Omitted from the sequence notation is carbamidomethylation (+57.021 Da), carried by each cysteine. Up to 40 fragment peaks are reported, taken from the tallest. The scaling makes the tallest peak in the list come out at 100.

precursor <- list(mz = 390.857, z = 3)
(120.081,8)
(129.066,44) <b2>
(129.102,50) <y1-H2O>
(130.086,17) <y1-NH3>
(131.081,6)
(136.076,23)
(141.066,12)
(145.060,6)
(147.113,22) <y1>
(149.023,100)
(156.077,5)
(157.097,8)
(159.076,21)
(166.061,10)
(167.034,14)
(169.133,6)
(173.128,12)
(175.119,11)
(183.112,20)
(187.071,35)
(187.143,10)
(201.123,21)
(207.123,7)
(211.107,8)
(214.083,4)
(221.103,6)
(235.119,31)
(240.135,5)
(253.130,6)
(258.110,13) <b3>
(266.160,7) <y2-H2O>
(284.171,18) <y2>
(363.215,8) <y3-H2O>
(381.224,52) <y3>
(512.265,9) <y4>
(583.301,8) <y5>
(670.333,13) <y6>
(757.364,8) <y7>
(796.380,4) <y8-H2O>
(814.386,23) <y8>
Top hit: AGEVGSSAMPHK
Confidence: confident
PTMs: none | Explained intensity: 43% | Cleavages seen: 10 of 11 | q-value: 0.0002 | Residues the ladder does not order: A1-G2

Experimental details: Digestion was done with trypsin. Fragmentation was carried out by HCD, with Q Exactive HF as the instrument.